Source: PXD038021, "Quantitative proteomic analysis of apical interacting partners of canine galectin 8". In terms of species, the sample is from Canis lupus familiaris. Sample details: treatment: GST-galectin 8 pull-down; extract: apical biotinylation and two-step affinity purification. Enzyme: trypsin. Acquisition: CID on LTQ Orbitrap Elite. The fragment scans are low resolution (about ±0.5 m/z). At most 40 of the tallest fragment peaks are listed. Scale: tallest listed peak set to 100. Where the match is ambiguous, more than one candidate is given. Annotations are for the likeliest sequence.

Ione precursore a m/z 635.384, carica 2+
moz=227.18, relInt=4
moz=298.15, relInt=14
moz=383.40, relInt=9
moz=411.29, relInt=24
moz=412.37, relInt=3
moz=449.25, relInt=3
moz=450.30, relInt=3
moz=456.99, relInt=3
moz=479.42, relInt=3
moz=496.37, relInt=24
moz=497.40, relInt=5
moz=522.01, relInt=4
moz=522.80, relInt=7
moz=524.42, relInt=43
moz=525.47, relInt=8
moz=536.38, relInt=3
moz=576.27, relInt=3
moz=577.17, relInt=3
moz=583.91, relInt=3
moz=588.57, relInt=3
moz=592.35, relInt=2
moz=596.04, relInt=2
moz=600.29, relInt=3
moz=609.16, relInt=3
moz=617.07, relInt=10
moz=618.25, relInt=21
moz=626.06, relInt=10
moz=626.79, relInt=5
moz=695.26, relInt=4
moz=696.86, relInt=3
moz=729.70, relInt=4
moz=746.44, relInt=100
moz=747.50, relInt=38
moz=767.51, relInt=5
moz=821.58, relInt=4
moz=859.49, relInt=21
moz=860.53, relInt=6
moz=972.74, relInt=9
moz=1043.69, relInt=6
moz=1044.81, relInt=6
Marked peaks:
- 449.25: y3
- 536.38: y4
- 746.44: y6
- 859.49: y7
- 972.74: y8
- 1043.69: y9
- 227.18: b2
- 298.15: b3
- 411.29: b4
- 524.42: b5
- 821.58: b8
- 383.40: a4
- 496.37: a5
- 412.37: b4 M+1
- 525.47: b5 M+1
- 747.50: y6 M+1
- 860.53: y7 M+1
Match: LLALLPLSC(+71.04)QK
Assignment confidence: 0.70
Alternative assignments: none
Neutral mass: 1268.753 Da